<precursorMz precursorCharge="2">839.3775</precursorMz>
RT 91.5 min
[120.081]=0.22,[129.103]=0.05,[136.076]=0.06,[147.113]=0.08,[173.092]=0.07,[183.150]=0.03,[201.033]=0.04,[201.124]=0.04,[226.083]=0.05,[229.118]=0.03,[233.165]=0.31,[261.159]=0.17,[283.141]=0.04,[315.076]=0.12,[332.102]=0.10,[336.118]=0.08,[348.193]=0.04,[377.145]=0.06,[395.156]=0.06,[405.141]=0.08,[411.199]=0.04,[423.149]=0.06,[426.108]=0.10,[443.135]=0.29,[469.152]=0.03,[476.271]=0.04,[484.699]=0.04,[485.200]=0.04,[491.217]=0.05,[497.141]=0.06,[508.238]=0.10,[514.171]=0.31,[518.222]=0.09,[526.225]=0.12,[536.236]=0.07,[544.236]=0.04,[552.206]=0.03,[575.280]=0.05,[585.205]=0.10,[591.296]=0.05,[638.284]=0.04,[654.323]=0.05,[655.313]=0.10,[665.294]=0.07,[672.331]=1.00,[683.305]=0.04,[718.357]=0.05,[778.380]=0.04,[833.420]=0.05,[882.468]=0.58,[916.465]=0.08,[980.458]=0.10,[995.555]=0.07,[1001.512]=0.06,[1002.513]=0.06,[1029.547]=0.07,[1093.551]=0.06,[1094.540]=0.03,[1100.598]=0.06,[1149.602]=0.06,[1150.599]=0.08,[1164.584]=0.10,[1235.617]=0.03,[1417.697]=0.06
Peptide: C(+39.99)GNQAAIM(+15.99)ELDDTLK, more likely than not, 75%
Explained peaks:
147.113 → y1
476.271 → y4
591.296 → y5
833.420 → y7
980.458 → y8
1093.551 → y9
1164.584 → y10
1235.617 → y11
201.033 → b2
315.076 → b3
443.135 → b4
514.171 → b5
585.205 → b6
129.103 → y1-H2O
916.465 → y8-CH4SO
1029.547 → y9-CH4SO
426.108 → b4-NH3
497.141 → b5-NH3

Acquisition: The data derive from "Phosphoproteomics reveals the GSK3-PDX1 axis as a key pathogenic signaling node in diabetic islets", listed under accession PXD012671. The study's record names Homo sapiens and Mus musculus. Experimental condition: material: pancreatic islets. Digestion was done with trypsin. Instrument = Q Exactive; fragmentation = HCD.